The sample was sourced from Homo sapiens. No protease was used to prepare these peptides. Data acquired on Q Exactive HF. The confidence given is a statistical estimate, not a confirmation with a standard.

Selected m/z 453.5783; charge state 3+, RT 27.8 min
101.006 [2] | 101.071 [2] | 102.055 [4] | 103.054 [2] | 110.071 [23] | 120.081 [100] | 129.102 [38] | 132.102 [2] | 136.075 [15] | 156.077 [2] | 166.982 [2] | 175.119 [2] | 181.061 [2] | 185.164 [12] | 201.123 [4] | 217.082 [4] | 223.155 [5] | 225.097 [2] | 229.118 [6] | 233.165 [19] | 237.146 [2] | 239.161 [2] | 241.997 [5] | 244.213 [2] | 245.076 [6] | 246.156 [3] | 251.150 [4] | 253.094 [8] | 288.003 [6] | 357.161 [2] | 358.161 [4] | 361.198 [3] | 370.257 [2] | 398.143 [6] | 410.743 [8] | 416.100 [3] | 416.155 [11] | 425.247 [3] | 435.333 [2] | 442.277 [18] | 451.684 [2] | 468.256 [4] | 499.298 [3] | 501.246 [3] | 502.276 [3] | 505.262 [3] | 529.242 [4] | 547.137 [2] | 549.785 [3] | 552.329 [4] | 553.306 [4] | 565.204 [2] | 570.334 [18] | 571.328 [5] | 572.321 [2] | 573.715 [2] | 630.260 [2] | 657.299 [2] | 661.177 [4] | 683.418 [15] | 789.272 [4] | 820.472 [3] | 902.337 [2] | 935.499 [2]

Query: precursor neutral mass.
1357.713 Da [(m/z − 1.00728) × 3].

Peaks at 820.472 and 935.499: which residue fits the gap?
Delta = 115.027; match: aspartate (D) (residue mass 115.027).

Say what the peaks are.
y2 246.156
y4 442.277
y5 570.334
y6 683.418
y7 820.472
y7^2 410.743
y8 935.499
y8^2 468.256
y9^2 549.785
y4-NH3 425.247
y5-NH3 553.306
a2 233.165
internal-HI-CO 223.155
internal-DH-CO 225.097
internal-HI 251.150
internal-DH 253.094
internal-YDH 416.155
internal-LYDH 529.242
immonium Q 101.071
immonium H 110.071
immonium F 120.081
immonium Y 136.075

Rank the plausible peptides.
  FLYDHIQPVRA: 0.99

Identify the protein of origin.
Transformation/transcription domain-associated protein (TRRAP, Q9Y4A5), residues 860 to 870.

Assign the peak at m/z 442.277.
m/z 442.277 = y4; the last 4 residues (PVRA), charge 1+.